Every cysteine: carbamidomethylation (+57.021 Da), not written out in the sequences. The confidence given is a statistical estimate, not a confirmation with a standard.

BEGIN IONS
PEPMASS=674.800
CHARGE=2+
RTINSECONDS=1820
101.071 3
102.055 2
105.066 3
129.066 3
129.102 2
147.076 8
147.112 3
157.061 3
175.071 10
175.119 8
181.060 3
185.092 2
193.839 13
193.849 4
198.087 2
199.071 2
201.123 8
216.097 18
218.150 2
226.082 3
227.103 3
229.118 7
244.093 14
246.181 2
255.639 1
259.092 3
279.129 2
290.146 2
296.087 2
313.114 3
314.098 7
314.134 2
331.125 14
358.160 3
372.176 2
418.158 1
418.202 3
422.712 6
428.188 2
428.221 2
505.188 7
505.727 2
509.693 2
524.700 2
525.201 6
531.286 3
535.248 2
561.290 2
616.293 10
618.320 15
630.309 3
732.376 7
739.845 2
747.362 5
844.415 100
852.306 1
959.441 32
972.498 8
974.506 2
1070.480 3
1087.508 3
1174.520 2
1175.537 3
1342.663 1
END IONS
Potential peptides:
1. SSSQDPESLQDR (near certain)
Modified residues: none
Bond coverage: 10 of 11
Observed mass: 1347.585 Da
Order taken from the database: none
Labelled peaks:
mz,ion
175.119,y1
290.146,y2
418.202,y3
531.286,y4
618.320,y5
747.362,y6
844.415,y7
422.712,y7^2+
959.441,y8
1087.508,y9
175.071,b2
505.188,b5
1070.480,y9-17
535.248,y9-18^2+
157.061,b2-18
244.093,b3-18
147.076,a2
198.087,int SQ-18
201.123,int SL
216.097,int SQ
227.103,int PE
313.114,int SQD-18
314.134,int PES
331.125,int SQD
418.158,int SSQD
101.071,immonium Q
102.055,immonium E

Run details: Biological source: Homo sapiens. Frag. method: HCD.